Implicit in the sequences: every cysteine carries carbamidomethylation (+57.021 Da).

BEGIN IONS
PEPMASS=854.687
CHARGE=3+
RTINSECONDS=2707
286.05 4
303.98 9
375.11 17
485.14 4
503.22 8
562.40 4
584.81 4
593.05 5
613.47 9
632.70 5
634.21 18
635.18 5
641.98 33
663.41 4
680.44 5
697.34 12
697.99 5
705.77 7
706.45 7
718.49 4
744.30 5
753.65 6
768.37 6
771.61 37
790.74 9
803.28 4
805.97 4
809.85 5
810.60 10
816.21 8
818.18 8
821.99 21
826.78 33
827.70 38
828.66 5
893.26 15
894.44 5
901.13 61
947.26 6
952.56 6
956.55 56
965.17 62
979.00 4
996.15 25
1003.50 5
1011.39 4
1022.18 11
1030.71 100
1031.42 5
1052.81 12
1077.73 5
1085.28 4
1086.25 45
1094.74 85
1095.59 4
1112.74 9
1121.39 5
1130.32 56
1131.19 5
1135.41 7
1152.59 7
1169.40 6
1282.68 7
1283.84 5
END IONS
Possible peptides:
- (+27.99)-M(+15.99)QAQMQMQMQGGDTDSSTLGHHV - high
Formula: C100H160N32O39S4 | Share of listed intensity explained: 64% | Protein's organism: Rattus norvegicus | Measured neutral mass: 2561.039 Da
Identified fragments:
  562.40 y5
  663.41 y6
  952.56 y9
  584.81 y11++
  613.47 y12++
  1282.68 y13
  641.98 y13++
  705.77 y14++
  771.61 y15++
  901.13 y17++
  965.17 y18++
  1030.71 y19++
  1094.74 y20++
  1130.32 y21++
  303.98 b2
  375.11 b3
  503.22 b4
  634.21 b5
  893.26 b7
  1152.59 b9
  805.97 b14++
  1086.25 b20++
  286.05 b2-H2O
  485.14 b4-H2O
  744.30 b6-H2O
  1135.41 b9-NH3
  635.18 b5 isotope
  894.44 b7 isotope
  1283.84 y13 isotope

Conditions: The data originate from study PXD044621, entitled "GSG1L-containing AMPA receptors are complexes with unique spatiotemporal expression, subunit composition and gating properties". The sample was sourced from Rattus norvegicus. The sample: material: brain membranes; extract: affinity purified protein complexes, in-gel tryptic digest. Cleaved with trypsin. MS/MS acquired on LTQ Orbitrap Elite. Fragment m/z values are accurate only to about 0.5.